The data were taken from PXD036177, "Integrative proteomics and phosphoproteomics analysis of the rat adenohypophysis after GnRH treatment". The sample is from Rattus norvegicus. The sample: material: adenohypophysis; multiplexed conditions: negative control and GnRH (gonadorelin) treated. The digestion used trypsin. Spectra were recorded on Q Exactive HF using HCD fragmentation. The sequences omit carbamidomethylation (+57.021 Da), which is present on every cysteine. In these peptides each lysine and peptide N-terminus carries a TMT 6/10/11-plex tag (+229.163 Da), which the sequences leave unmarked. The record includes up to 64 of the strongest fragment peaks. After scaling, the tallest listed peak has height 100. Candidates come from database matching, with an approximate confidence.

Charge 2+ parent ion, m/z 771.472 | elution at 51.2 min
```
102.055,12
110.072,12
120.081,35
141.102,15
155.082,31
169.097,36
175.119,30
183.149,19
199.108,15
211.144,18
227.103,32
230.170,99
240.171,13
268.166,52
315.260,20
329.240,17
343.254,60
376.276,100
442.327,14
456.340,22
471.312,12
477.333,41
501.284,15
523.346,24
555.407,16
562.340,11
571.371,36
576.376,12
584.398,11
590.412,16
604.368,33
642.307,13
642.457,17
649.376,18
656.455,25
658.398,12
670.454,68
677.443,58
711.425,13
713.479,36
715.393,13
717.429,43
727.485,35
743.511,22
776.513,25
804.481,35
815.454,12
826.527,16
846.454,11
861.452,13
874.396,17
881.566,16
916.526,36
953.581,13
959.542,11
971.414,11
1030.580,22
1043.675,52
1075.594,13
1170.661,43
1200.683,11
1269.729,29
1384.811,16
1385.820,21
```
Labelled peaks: y1 at 376.276 | y4 at 711.425 | b1 at 343.254 | b2 at 456.340 | b3 at 571.371 | a1 at 315.260 | imm(F) at 120.081 | tag ion at 230.170
Match: IIDFIYTAK [75%] / none of these [25%]
Measured neutral mass: 1540.929 Da
Likely also present: IYPEEITPLLPAVSGEK (3+), giving y3 at 562.340 | y4 at 649.376 | b5 at 861.452 | y7 at 916.526 | b7 at 1075.594